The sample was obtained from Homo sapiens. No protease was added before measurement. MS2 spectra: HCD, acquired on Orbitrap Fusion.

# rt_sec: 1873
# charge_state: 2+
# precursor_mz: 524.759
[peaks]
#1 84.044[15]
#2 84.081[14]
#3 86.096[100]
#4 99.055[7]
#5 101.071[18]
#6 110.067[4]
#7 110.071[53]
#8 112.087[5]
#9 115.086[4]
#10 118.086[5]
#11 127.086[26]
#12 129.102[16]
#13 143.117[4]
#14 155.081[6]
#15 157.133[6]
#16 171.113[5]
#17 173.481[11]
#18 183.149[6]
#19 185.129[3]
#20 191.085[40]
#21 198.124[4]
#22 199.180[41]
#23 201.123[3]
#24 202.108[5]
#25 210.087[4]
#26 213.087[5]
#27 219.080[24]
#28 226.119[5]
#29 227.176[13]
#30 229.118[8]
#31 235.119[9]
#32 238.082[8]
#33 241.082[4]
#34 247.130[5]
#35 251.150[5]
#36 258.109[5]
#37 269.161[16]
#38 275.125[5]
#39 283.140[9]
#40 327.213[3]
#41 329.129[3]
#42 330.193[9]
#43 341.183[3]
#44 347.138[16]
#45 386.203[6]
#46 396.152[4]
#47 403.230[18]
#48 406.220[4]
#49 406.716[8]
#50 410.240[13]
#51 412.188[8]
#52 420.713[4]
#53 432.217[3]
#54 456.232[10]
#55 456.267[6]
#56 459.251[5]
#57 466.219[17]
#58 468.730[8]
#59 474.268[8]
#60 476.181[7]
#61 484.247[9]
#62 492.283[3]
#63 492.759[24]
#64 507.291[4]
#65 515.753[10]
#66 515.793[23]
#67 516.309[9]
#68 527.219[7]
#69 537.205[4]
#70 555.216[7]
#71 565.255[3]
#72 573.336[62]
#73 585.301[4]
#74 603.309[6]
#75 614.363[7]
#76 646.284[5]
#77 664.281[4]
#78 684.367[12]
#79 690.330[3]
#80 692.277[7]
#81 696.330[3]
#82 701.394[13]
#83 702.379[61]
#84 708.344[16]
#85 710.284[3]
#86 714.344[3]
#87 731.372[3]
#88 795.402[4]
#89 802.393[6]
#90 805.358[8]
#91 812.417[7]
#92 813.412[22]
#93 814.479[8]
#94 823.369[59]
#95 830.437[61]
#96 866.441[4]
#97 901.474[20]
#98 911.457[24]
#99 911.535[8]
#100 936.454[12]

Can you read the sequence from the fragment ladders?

Precursor m/z 524.759 at 2+ works out to 1047.503 Da neutral mass.

y series read C-terminus first; origin at water plus a proton (19.018):
y1 118.086: +99.068 = V
y2 247.130: +129.044 = E
y3 403.230: +156.100 = R
y4 516.309: +113.079 = L/I
y5 573.336: +57.027 = G
y6 702.379: +129.043 = E
y7 830.437: +128.058 = Q
y8 901.474: +71.037 = A
Mass difference, last y ion to MH+: 147.04 = M(+15.99)

With a proton (1.007) as the starting point, the b ladder from the N-terminus reads:
b2 219.080: +218.073 = a gap (could be A + M(+15.99), or M + S, in either order)
b3 347.138: +128.058 = Q
b4 476.181: +129.043 = E
b6 646.284: +170.103 = a gap (could be A + V, or G + L/I, in either order)
b7 802.393: +156.109 = R
What remains between the final b ion and the whole peptide (MH+, less water)? 228.11 = a gap (could be D + L/I, or E + V, or M + P, in either order)

Peptide: M(+15.99)AQEGLREV | calculated mass: 1047.502 Da. Caveat: nothing in these steps tells L from I.

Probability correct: 99%
Assignments: imm. L/I = 86.096; y5 = 573.336; y6 = 702.379; y7 = 830.437; a2 = 191.085; precursor-CH4SO++ = 492.759; b2 = 219.080; y7-NH3 = 813.412; y8 = 901.474; y3 = 403.230; imm. Q = 101.071; b8++ = 466.219; b3 = 347.138; imm. E-H2O = 84.044; y6-H2O = 684.367; precursor-H2O++ = 515.753; b3-CH4SO = 283.140; y4 = 516.309; y2-H2O = 229.118; y7-H2O++ = 406.716; b4 = 476.181; b7 = 802.393; b2-CH4SO = 155.081; y3-NH3 = 386.203; internal QE = 258.109; imm. R-NH3 = 112.087; internal GL = 171.113; y2 = 247.130; y1 = 118.086; b6 = 646.284; internal GL-CO = 143.117; internal GLR = 327.213; b3-H2O = 329.129
Probably co-isolated: LLDSQSHHL, 2+, precursor 525.27. Ions: b2 = 227.176; y2 = 269.161; y3 = 406.220; y6 = 708.344; y7 = 823.369; y8 = 936.454